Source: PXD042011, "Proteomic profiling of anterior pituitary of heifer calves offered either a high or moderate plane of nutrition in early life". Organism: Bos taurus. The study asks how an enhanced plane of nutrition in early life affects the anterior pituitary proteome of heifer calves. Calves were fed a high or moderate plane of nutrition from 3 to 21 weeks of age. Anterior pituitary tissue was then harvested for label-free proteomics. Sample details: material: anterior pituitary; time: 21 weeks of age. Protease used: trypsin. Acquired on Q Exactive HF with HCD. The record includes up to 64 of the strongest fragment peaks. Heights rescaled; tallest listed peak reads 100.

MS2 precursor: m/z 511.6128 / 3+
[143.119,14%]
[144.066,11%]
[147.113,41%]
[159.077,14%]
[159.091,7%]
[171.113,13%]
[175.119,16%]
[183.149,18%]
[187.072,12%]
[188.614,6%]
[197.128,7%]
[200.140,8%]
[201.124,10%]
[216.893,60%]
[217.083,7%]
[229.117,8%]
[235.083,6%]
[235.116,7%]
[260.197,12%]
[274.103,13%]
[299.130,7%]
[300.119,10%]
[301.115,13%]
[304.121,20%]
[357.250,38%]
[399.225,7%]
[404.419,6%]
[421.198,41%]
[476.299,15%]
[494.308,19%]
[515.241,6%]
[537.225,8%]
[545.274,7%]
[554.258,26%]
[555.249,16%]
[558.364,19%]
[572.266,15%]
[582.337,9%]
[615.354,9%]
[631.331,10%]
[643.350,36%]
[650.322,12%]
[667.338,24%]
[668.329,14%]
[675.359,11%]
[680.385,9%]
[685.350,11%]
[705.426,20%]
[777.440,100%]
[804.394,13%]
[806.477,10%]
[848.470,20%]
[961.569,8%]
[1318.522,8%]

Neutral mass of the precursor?
The value is 1531.817 Da, the product of (m/z − 1.00728) and 3.

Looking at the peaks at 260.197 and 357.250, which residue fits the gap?
With a residue mass of 97.053, proline (P) matches the gap of 97.053.

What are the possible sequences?
LGTGENLAPWHPIK
Chance of being right: 0.99

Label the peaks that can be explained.
y6+ 777.44
internal PWH 421.20
y1+ 147.11
y3+ 357.25
b6-H2O+ 554.26
b7-H2O+ 667.34
y7+ 848.47
y4+ 494.31
y4-H2O+ 476.30
b6+ 572.27
a2+ 143.12
b7-NH3+ 668.33
internal GT 159.08
internal GEN 301.12
b2+ 171.11
y2+ 260.20
internal GE 187.07
b7+ 685.35
y11++ 631.33
y5+ 680.39
y8+ 961.57
imm(W) 159.09